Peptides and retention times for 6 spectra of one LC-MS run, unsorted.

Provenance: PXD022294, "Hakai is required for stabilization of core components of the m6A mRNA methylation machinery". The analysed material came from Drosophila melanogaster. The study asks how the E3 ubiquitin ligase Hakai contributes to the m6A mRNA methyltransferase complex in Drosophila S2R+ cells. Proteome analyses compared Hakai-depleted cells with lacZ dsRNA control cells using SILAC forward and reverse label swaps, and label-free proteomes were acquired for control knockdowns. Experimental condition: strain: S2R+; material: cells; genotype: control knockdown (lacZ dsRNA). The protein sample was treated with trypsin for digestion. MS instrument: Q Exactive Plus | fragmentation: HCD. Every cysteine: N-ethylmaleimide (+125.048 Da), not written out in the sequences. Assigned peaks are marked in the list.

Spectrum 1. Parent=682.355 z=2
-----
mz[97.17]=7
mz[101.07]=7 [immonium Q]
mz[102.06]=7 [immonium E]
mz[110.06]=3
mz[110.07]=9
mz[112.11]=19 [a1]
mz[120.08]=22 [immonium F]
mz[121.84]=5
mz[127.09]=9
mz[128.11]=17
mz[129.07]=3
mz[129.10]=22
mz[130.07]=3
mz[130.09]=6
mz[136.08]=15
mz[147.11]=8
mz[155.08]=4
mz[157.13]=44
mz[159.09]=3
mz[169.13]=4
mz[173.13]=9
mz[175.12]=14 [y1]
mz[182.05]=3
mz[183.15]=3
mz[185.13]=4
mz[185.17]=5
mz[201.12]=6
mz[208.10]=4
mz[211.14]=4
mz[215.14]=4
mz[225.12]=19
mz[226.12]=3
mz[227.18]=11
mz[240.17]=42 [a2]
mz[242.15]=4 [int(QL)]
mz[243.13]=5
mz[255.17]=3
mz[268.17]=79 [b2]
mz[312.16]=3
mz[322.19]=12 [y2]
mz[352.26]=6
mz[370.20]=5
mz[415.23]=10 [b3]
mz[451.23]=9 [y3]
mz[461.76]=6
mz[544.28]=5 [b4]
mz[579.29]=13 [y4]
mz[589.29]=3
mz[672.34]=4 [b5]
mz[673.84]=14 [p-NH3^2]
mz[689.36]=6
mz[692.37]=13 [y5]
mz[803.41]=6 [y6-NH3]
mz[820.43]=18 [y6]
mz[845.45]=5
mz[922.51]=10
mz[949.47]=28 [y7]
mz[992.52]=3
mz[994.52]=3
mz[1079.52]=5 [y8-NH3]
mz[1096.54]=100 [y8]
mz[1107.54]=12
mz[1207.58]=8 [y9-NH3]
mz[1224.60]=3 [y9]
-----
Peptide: [Delta:H(2)C(2)]-IQFEQLQEFR (0.85)
tR = 190.0 min

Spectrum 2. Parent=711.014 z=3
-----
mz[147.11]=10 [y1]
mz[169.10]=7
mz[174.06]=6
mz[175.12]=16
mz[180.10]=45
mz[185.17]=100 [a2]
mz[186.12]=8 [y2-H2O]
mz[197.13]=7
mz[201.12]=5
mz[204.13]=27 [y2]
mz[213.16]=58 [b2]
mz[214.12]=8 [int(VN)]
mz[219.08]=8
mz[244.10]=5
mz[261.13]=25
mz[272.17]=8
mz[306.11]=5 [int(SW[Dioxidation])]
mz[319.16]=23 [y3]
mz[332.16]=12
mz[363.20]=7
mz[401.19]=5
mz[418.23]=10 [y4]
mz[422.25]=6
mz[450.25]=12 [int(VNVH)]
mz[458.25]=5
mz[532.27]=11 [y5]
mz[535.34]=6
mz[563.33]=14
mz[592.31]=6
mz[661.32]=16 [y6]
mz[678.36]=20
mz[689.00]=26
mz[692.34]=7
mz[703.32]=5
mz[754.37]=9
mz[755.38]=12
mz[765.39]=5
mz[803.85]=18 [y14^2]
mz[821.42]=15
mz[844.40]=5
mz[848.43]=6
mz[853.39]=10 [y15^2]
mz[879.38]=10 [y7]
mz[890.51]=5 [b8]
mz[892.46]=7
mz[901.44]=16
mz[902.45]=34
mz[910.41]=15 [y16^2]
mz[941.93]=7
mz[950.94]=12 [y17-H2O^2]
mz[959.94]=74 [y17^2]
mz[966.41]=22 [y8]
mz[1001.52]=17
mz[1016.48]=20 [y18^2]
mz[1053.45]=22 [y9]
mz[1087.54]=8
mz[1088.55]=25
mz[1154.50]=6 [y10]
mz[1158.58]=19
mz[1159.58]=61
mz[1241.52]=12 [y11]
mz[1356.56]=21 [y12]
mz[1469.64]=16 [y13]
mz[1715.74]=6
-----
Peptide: VLVNVHLDSTSSW[Dioxidation]ENVDGK (0.90)
tR = 133.7 min

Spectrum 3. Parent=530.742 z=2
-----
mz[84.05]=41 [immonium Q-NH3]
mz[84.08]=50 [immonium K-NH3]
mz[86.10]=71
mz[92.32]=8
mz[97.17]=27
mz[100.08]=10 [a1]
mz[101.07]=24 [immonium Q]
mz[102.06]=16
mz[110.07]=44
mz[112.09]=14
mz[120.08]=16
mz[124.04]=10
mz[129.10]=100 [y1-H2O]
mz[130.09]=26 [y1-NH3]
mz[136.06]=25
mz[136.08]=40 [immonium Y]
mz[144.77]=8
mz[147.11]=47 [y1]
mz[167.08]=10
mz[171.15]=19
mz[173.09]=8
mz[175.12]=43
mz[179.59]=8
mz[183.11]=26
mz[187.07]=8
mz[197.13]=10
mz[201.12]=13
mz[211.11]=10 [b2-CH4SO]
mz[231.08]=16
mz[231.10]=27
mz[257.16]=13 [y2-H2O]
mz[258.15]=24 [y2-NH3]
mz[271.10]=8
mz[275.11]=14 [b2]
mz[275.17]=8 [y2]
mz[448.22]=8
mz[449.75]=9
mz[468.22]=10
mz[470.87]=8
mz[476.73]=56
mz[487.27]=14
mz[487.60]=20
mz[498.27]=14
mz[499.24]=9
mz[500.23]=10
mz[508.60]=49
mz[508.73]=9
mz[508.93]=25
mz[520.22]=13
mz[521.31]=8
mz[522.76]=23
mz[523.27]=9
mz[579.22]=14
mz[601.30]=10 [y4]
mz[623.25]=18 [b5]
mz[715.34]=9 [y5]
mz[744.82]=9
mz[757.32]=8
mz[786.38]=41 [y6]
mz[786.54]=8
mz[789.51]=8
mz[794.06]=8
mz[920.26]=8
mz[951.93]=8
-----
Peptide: [Delta:H(2)C(2)]-TM[Oxidation]ANYYQK (0.85)
tR = 48.0 min

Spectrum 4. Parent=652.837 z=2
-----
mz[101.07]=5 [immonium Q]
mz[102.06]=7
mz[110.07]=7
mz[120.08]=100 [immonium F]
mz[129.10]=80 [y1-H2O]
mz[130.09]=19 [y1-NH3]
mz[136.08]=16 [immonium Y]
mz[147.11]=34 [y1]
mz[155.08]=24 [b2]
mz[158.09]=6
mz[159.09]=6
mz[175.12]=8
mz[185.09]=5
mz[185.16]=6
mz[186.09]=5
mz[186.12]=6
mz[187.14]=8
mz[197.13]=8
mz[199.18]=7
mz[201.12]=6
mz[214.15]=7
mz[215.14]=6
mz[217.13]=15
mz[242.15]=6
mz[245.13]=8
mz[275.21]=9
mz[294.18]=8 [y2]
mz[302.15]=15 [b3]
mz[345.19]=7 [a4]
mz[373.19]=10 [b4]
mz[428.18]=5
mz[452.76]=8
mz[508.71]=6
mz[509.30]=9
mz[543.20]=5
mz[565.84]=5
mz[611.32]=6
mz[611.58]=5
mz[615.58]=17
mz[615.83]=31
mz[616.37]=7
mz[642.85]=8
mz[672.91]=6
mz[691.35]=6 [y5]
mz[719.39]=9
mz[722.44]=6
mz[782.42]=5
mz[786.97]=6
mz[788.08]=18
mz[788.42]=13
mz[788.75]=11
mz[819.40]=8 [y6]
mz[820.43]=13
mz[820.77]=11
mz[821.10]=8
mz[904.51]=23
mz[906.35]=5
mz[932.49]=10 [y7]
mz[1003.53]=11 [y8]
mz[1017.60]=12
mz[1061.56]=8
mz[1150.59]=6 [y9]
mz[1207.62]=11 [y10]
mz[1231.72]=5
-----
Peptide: PGFALQYAYFK (0.99)
tR = 170.4 min

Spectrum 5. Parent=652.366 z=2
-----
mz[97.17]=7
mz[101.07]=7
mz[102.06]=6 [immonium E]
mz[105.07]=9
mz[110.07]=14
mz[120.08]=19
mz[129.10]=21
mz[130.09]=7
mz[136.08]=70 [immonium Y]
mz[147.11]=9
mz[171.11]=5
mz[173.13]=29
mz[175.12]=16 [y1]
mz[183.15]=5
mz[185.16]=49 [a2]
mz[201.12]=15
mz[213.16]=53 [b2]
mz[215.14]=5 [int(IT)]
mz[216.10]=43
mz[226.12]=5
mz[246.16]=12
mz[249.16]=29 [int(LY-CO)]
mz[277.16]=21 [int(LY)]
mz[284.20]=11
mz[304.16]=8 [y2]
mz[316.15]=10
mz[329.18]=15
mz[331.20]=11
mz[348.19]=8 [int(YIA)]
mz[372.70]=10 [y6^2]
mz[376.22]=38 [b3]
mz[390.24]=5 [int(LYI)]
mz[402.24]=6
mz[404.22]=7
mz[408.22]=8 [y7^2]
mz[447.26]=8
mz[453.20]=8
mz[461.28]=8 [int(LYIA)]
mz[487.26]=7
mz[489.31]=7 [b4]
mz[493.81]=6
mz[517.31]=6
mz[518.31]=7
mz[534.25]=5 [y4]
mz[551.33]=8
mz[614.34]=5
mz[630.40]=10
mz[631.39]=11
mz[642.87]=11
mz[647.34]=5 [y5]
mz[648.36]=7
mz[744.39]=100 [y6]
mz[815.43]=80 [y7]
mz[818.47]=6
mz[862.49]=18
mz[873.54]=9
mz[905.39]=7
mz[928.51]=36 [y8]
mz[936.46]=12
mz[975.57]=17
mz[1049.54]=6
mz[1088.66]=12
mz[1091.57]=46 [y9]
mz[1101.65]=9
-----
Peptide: VLYIAPITQ[Deamidated]ER (0.98)
tR = 136.0 min

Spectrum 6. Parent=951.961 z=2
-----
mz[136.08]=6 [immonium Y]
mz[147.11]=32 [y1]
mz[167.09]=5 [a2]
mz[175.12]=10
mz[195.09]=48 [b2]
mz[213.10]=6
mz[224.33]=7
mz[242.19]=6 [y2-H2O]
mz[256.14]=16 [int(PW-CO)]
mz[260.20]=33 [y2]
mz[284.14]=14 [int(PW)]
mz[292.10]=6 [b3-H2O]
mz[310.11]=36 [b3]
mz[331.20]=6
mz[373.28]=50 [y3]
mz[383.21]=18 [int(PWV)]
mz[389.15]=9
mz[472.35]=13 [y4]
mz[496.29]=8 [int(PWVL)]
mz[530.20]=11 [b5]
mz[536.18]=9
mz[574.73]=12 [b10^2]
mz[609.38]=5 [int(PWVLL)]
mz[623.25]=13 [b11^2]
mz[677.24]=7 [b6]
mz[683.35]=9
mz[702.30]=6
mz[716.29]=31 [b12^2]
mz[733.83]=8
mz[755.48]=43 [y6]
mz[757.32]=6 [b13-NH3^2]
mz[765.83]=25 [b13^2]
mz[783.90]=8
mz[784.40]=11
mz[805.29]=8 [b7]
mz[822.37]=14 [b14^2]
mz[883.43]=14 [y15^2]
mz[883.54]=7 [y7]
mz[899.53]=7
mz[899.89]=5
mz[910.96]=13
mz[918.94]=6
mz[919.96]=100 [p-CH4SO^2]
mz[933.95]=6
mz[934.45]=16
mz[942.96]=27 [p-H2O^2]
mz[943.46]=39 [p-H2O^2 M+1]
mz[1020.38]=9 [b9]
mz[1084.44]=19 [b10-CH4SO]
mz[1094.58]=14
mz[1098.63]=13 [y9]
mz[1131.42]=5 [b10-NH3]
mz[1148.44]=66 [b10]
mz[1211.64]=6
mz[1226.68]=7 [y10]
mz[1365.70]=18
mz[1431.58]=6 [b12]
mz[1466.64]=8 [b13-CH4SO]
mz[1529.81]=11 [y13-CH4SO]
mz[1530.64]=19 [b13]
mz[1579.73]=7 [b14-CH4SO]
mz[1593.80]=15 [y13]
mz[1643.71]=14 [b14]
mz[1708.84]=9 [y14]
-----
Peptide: HGN[Deamidated]GYM[Oxidation]QSQQPWVLLK (0.99)
tR = 139.9 min